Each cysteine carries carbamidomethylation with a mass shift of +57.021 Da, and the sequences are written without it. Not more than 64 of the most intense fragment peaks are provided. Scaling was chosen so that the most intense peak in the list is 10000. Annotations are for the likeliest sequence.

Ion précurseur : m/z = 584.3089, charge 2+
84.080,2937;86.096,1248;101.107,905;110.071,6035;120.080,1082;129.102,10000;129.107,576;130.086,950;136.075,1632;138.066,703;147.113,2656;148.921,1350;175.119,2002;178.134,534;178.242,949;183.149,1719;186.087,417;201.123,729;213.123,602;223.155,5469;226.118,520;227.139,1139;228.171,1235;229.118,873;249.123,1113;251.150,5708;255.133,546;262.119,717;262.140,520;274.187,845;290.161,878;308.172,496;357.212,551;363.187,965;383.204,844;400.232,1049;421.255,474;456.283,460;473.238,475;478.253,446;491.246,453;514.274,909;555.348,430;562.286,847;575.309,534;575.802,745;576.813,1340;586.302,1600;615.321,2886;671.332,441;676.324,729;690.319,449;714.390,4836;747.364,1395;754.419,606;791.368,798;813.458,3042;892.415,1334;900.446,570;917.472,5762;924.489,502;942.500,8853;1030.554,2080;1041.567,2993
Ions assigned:
129.102: y1-H2O
110.071: immonium H
917.472: y9
251.150: b2
223.155: a2
84.080: immonium K-NH3
147.113: y1
1030.554: y10
747.364: y7
86.096: immonium L/I
363.187: y3
130.086: y1-NH3
101.107: immonium K
290.161: b3-H2O
562.286: y5
676.324: y6
900.446: y9-NH3
575.309: prec-H2O^2+
262.140: y2
308.172: b3
473.238: y4-H2O
421.255: b4
491.246: y4
Suggested sequence: HLGIANAQTDK (confidence 0.99)
Modified residues: none; Calculated monoisotopic mass: 1166.6044 Da; Matched intensity: 49%; Backbone bonds with an ion: 10 of 10; Protein: Glycosyl transferase (CLI71_10535, A0A2A6EDB5); Order not shown by the fragments: none

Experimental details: The biological material was derived from Prevotella intermedia ATCC 25611 = DSM 20706. The sample: strain: ATCC 25611; medium: brain-heart infusion and tryptic soy broth with hemin, vitamin K and cysteine; time: 24 h growth. The sample was digested using trypsin. Note that the instrument was Orbitrap Fusion Lumos.